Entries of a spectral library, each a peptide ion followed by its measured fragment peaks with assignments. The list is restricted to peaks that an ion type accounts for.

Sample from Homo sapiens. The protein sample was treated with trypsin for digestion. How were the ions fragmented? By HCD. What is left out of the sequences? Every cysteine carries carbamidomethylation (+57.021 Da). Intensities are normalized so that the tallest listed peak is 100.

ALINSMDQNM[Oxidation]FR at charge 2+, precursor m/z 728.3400
157.135 / 83 <a2>
175.120 / 15 <y1>
185.130 / 100 <b2>
200.141 / 6 <internal-IN-CO>
202.084 / 6 <internal-NS>
228.136 / 20 <internal-IN>
298.215 / 17 <b3>
322.189 / 17 <y2>
469.228 / 12 <y3>
583.271 / 15 <y4>
647.331 / 21 <y5-CH4SO>
711.327 / 29 <y5>
762.357 / 23 <y6-CH4SO>
826.357 / 41 <y6>
893.406 / 15 <y7-CH4SO>
957.405 / 24 <y7>
980.431 / 26 <y8-CH4SO>
1044.438 / 39 <y8>
1094.482 / 35 <y9-CH4SO>
1141.452 / 7 <y9-NH3>
1158.473 / 45 <y9>
Confidence: 0.99

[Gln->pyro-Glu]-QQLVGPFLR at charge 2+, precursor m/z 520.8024
120.082 / 1 <imm. F>
155.082 / 2 <internal-GP>
175.120 / 6 <y1>
185.166 / 6 <internal-LV-CO>
212.104 / 4 <a2>
213.161 / 2 <internal-LV>
240.099 / 26 <b2>
266.666 / 2 <y4++>
271.178 / 1 <y2-NH3>
288.204 / 2 <y2>
302.151 / 2 <internal-GPF>
325.189 / 14 <a3>
353.184 / 38 <b3>
424.258 / 4 <a4>
435.273 / 2 <y3>
452.254 / 3 <b4>
515.302 / 1 <y4-NH3>
532.328 / 15 <y4>
572.323 / 3 <y5-NH3>
589.349 / 100 <y5>
688.418 / 26 <y6>
801.504 / 8 <y7>
Confidence: 0.99

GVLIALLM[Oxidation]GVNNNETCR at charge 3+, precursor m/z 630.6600
129.102 / 100 <a2>
133.043 / 13 <imm. C(cam)>
157.098 / 40 <b2>
157.134 / 30 <internal-IA-CO>
175.119 / 43 <y1>
185.129 / 45 <internal-IA>
199.181 / 44 <internal-LI-CO>
205.064 / 14 <internal-M[Oxidation]G>
227.175 / 27 <internal-LI>
261.127 / 13 <internal-LM[Oxidation]>
270.181 / 66 <b3>
298.212 / 42 <internal-LIA>
304.133 / 12 <internal-M[Oxidation]GV>
335.148 / 13 <y2>
436.196 / 37 <y3>
454.303 / 17 <b5>
565.240 / 28 <y4>
679.282 / 24 <y5>
793.325 / 22 <y6>
890.340 / 27 <y7-NH3>
907.369 / 77 <y7>
1046.432 / 21 <y9-NH3>
1063.457 / 50 <y9>
1146.494 / 17 <y10-CH4SO>
Confidence: 0.99